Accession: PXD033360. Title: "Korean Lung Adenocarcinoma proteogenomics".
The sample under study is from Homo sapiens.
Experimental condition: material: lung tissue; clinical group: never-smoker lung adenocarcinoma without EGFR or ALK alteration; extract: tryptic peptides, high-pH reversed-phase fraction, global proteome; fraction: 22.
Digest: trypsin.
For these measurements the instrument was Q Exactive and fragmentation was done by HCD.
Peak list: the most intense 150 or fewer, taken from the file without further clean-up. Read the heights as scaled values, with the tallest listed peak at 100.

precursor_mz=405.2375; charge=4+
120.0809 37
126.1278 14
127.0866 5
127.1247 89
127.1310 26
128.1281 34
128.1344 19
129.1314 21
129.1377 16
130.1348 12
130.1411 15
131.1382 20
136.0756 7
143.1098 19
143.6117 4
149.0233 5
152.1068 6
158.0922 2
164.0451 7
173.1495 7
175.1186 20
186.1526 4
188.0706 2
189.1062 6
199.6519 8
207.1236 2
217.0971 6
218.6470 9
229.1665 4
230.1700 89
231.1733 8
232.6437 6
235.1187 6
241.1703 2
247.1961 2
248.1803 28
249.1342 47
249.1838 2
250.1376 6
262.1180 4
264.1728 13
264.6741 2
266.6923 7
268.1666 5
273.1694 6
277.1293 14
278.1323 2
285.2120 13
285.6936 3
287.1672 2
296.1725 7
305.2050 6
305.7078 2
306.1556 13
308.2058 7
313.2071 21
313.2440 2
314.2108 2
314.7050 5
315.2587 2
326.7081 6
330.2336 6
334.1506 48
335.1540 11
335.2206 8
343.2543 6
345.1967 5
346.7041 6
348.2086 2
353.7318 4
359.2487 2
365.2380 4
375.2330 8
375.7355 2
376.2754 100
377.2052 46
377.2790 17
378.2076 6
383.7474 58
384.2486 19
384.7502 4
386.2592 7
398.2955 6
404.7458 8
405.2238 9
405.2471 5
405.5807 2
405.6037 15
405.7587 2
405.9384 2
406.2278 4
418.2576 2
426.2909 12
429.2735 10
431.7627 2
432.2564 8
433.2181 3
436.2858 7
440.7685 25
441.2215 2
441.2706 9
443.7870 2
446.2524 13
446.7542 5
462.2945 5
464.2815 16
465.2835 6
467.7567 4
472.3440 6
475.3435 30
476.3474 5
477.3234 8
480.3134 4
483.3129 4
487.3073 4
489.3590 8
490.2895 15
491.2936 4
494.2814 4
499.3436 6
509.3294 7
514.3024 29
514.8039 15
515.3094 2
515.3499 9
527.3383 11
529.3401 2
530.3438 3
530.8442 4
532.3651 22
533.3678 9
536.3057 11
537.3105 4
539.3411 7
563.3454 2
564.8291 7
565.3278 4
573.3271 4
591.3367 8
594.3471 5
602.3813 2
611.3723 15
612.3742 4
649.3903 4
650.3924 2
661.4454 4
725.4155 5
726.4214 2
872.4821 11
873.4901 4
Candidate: [TMT6plex]-M[Oxidation]LTFNPHK[TMT6plex]R
Certainty: near certain
Modifications: a TMT 6/10/11-plex tag on the N-terminus, oxidation on M1 and a TMT 6/10/11-plex tag on K8
Elemental formula: C67[13C]8H122N18[15N]2O17S
Calculated monoisotopic mass: 1616.9227 Da
Intensity explained: 46%
Bond coverage: 8 of 8
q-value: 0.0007
Neutral mass: 1616.921 Da
Ions assigned: y(1) 175.12, y(2)(2+) 266.69, y(3)(2+) 335.22, y(4)(2+) 383.75, y(5)(2+) 440.77, y(6)(2+) 514.30, y(7)(2+) 564.83, b(1) 377.21, b(2) 490.29, b(3) 591.34, y(1)-NH3 158.09, y(2)-NH3 515.35, y(3)-NH3(2+) 326.71, y(4)-NH3(2+) 375.23, y(5)-NH3(2+) 432.26, b(2)-CH4SO 426.29, b(3)-CH4SO 527.34, b(3)-H2O 573.33, a(2) 462.29, a(3) 563.35, Imm-F 120.08, tag ion 230.17, reporter 126.13, reporter 127.12, reporter 127.13, reporter 128.13, reporter 128.13, reporter 129.13, reporter 129.14, reporter 130.13, reporter 130.14, reporter 131.14, tag ion 13C 231.17, y(4)-NH3(2+) 13C 375.74, b(1) 13C 378.21, y(4)(2+) 13C 384.25, y(4)(2+) 13C2 384.75, y(5)(2+) 13C 441.27, b(2) 13C 491.29, y(6)(2+) 13C 514.80, y(6)(2+) 13C2 515.31, y(7)(2+) 13C 565.33